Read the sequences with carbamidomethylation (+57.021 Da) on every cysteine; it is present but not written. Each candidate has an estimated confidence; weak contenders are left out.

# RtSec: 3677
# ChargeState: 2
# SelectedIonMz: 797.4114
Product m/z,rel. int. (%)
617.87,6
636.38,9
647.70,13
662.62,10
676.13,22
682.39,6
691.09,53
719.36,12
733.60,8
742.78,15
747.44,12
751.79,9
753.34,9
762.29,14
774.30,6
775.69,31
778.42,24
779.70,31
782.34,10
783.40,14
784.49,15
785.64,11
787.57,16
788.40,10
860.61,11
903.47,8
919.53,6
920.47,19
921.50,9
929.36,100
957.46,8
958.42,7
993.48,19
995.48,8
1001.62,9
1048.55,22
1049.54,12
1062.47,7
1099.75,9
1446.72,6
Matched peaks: 617.87 = b12(2+) | 636.38 = y6 | 691.09 = y13(2+) | 747.44 = y14(2+) | 782.34 = a8 | 783.40 = y7 | 903.47 = y8-NH3 | 920.47 = y8 | 921.50 = y8 M+1 | 957.46 = b9 | 1048.55 = y10 | 1049.54 = y10 M+1 | 1446.72 = b14
Peptide candidates:
#1 VLSNMGAHFGGYLVK picked at isotope +1 0.55
#2 VLSN[Deamidated]MGAHFGGYLVK 0.25
Neutral mass: 1592.808 Da (M+1 peak)

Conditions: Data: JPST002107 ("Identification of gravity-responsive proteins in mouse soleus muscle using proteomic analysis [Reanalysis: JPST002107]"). Organism(s): Mus musculus. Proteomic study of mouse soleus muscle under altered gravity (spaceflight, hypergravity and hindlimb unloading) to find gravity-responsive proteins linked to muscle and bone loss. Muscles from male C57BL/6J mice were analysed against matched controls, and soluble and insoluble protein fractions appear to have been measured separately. Cleavage enzyme: trypsin. The mass spectrometer used was LTQ Orbitrap Elite, with CID as the fragmentation method. Fragment tolerance: 0.5 m/z.